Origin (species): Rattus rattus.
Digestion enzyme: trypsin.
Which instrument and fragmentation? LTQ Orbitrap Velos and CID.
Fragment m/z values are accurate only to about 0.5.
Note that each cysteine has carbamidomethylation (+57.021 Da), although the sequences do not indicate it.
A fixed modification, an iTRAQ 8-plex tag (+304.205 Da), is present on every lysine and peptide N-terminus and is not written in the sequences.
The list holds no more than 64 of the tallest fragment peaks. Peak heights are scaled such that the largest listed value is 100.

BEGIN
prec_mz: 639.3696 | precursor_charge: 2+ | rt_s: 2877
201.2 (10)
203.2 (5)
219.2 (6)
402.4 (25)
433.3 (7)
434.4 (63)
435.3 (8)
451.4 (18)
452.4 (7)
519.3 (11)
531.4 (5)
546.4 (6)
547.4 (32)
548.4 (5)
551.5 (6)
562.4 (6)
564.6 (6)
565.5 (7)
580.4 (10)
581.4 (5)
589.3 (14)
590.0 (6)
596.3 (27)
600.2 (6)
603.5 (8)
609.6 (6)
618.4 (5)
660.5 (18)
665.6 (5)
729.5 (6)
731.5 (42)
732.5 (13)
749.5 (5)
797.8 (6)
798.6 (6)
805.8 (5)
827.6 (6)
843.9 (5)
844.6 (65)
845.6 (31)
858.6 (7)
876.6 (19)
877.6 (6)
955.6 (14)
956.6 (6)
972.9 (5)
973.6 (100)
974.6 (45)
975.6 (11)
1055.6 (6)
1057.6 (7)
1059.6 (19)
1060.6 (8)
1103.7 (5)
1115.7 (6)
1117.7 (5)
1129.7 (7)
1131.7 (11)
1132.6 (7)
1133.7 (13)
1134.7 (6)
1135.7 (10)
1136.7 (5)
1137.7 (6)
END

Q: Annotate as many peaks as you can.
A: 402.4: y3 +VQR, 531.4: y4 +E, 618.4: y5 +S, 731.5: y6 +I, 844.6: y7 +I, 434.4: b1 +E, 547.4: b2 +I, 660.5: b3 +I, 876.6: b5 +SE, 1103.7: b7 +VQ, 827.6: y7-NH3, 729.5: b4-H2O, 858.6: b5-H2O, 519.3: a2, 435.3: b1 isotope, 548.4: b2 isotope, 732.5: y6 isotope, 845.6: y7 isotope, 877.6: b5 isotope

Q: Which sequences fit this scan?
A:
1. EIISEVQR [0.99]

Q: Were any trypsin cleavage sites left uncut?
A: Missed cleavages: none.

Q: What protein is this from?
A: ArfGAP with SH3 domain, ankyrin repeat and PH domain 2 (Asap2, A0A8I6GLF1, Rattus norvegicus), residues 425 to 432.

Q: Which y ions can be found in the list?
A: y3, y4, y5, y6 and y7.

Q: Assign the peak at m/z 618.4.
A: You are looking at y5 at m/z 618.4, which corresponds to the last 5 residues (SEVQR), charge 1+.